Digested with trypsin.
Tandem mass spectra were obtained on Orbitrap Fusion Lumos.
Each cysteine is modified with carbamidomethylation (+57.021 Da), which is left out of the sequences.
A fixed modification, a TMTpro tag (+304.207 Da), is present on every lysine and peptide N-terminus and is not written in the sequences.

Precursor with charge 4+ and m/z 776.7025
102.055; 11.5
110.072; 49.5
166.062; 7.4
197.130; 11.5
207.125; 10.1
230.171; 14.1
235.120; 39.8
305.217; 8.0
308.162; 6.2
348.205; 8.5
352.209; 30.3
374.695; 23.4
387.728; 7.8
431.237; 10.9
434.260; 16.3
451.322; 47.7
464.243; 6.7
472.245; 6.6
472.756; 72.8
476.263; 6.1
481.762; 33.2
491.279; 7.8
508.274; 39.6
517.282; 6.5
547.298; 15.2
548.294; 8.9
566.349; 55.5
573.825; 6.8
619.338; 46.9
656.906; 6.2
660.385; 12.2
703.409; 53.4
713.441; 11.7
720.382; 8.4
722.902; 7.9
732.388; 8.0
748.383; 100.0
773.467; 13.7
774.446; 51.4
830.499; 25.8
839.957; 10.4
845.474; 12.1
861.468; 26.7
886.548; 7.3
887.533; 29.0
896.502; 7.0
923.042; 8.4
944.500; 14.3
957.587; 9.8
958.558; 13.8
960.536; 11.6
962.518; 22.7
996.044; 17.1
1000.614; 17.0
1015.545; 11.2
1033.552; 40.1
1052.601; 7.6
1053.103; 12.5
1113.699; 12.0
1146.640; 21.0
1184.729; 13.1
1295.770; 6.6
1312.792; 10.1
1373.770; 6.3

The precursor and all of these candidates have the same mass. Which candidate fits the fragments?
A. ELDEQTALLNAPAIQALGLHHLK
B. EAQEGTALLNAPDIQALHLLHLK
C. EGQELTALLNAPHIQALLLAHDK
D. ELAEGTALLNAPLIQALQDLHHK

Choose C, EGQELTALLNAPHIQALLLAHDK.

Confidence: 99%
Peak annotations: 748.383 b4; 566.349 y2; 703.409 y3; 774.446 y4; 110.072 H immonium; 451.322 y1; 619.338 b3; 1033.552 b7; 235.120 internal-PH; 352.209 y3(2+); 887.533 y5; 861.468 b5; 830.499 y12(2+); 962.518 b6; 1146.640 b8; 996.044 b16(2+); 1000.614 y6; 434.260 b1; 547.298 internal-PHIQA; 944.500 b6-H2O; 773.467 y11-NH3(2+); 1184.729 y8; 1053.103 b17(2+) iso1; 660.385 internal-PHIQAL; 1113.699 y7; 713.441 y10(2+); 960.536 b15(2+); 102.055 E immonium; 1015.545 b7-H2O; 839.957 b13(2+); 207.125 internal-PH-CO; 1312.792 y9; 348.205 internal-PHI; 923.042 y14(2+); 305.217 tag ion; 387.728 y4(2+); 491.279 b2; 1052.601 b17(2+); 896.502 b14(2+); 1295.770 y9-NH3; 472.245 internal-QELT; 1373.770 b10; 656.906 y9(2+); 476.263 internal-PHIQ